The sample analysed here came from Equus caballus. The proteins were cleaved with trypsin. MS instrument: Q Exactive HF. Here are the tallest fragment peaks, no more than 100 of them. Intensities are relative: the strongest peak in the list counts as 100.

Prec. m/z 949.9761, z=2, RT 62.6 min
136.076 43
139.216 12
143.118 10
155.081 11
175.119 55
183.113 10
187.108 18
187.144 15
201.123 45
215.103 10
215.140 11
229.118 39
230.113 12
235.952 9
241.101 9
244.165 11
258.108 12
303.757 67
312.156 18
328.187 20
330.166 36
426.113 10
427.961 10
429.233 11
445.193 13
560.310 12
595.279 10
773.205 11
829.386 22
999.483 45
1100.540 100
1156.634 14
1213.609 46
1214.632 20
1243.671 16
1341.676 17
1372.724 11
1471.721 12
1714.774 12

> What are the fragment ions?
175.119 is y(1) +R; 595.279 is y(4) +YQE; 829.386 is y(6) +SF; 999.483 is y(8) +GL; 1100.540 is y(9) +T; 1213.609 is y(10) +I; 1341.676 is y(11) +Q; 215.140 is b(2) +IT; 330.166 is b(3) +D; 429.233 is b(4) +V; 312.156 is b(3)-H2O; 187.144 is a(2); 183.113 is internal-LS-H2O; 187.108 is internal-DV-CO; 201.123 is internal-LS; 215.103 is internal-DV; 229.118 is internal-VE; 230.113 is internal-EQ-CO; 258.108 is internal-EQ; 445.193 is internal-TDVE; 136.076 is imm Y

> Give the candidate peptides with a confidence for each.
ITDVEQITGLSFYQER
Confidence: 99%

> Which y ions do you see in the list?
y1, y4, y6, y8, y9, y10 and y11.

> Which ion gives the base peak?
m/z 1100.540 is assigned as y(9), that is, the last 9 residues (TGLSFYQER), charge 1+.